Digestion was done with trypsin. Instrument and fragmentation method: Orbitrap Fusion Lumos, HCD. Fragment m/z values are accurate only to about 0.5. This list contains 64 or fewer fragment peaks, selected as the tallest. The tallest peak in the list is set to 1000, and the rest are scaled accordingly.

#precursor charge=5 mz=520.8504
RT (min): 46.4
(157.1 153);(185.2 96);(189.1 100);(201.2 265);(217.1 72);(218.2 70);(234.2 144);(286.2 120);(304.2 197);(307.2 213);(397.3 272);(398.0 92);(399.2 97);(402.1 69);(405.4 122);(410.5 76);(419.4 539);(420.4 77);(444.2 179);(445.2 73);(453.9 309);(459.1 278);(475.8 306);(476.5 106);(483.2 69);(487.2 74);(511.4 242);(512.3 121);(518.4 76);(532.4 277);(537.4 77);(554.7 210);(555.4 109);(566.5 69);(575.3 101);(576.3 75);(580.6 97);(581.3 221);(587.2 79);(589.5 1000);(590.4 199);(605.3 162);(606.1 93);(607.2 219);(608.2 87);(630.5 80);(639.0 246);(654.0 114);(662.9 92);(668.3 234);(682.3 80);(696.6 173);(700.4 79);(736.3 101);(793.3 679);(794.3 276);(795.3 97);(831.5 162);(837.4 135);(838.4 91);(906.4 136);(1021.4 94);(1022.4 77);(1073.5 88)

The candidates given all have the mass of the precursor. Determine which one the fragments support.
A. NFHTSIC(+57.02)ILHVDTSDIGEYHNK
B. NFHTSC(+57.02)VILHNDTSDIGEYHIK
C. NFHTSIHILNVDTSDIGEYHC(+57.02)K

Choice C (NFHTSIHILNVDTSDIGEYHC(+57.02)K).

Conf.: 0.99
Peak identities: a2 at 234.2, y4^2 at 304.2, y2 at 307.2, y6^2 at 397.3, b3 at 399.2, b7^2 at 419.4, y3 at 444.2, y3 13C at 445.2, y7^2 at 453.9, b8^2 at 475.8, b4-NH3 at 483.2, y8^2 at 511.4, b9^2 at 532.4, b5 at 587.2, b10^2 at 589.5, y10^2 at 605.3, y4 at 607.2, y4 13C at 608.2, b11^2 at 639.0, y11^2 at 662.9, b6-H2O at 682.3, b12^2 at 696.6, b6 at 700.4, y5 at 736.3, y6 at 793.3, y6 13C at 794.3, b7 at 837.4, b7 13C at 838.4, y7 at 906.4, y8 at 1021.4, y8 13C at 1022.4